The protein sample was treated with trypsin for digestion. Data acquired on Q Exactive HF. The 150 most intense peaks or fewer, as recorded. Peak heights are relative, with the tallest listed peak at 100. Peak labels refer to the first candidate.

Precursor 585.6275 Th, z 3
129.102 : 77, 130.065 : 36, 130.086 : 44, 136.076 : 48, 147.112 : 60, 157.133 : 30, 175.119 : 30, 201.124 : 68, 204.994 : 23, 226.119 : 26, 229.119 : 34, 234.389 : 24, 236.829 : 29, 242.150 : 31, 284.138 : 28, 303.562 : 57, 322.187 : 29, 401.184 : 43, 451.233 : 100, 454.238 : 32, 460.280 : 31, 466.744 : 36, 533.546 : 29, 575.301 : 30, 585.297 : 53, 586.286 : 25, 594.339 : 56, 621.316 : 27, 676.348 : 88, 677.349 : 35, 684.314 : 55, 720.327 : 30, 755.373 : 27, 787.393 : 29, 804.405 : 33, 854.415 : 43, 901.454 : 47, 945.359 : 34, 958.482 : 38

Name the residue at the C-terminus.
That is lysine (K).

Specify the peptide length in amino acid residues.
16 amino acid residues.

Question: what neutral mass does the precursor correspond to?
Computed: 1753.861 Da. Method: (m/z − 1.00728) × 3.

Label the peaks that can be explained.
147.112  y1
575.301  y5
676.348  y6
804.405  y7
901.454  y8
451.233  y8²⁺
958.482  y9
401.184  b4
684.314  b6
854.415  b8
130.086  y1-NH3
129.102  a2
226.119  int(PQ)
284.138  int(PW)
677.349  y6 iso1

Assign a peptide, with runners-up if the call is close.
VGPM[Oxidation]PWLGPQTDEAIK - 90%

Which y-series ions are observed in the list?
y1, y5, y6, y7, y8 and y9.

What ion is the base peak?
The ion y8²⁺ accounts for m/z 451.233: the last 8 residues (PQTDEAIK), charge 2+.